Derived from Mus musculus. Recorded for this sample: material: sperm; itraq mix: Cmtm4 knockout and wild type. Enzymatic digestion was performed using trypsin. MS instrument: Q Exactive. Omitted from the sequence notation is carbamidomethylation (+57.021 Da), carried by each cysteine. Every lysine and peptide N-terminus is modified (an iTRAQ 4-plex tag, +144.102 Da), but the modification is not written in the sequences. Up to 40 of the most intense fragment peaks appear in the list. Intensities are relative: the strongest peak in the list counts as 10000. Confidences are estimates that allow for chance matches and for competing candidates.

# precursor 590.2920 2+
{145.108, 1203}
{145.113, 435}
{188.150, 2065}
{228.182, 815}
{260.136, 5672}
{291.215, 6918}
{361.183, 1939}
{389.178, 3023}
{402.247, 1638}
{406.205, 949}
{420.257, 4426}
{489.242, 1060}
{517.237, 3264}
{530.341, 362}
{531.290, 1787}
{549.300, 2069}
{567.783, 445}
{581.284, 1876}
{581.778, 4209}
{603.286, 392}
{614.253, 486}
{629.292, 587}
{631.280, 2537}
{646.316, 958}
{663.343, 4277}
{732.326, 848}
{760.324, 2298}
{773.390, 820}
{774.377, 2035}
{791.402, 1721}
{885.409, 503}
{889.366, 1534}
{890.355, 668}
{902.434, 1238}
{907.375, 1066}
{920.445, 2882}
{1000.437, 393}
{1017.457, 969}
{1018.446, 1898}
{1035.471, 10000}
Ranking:
1. DEQNEEK: 99%
Modifications: only the fixed ones | Chemical formula: C42[13C]6H78N12[15N]2O20 | Monoisotopic mass: 1178.5659 Da | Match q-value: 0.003 | Observed mass: 1178.569 Da
Fragment assignments: 145.108 whole tag | 260.136 b1 | 291.215 y1 | 361.183 a2 | 389.178 b2 | 402.247 y2-H2O | 420.257 y2 | 489.242 a3 | 517.237 b3 | 531.290 y3-H2O | 549.300 y3 | 581.284 prec-H2O++ | 581.778 prec-NH3++ | 603.286 a4 | 614.253 b4-NH3 | 631.280 b4 | 646.316 y4-NH3 | 663.343 y4 | 732.326 a5 | 760.324 b5 | 773.390 y5-H2O | 774.377 y5-NH3 | 791.402 y5 | 889.366 b6 | 902.434 y6-H2O | 920.445 y6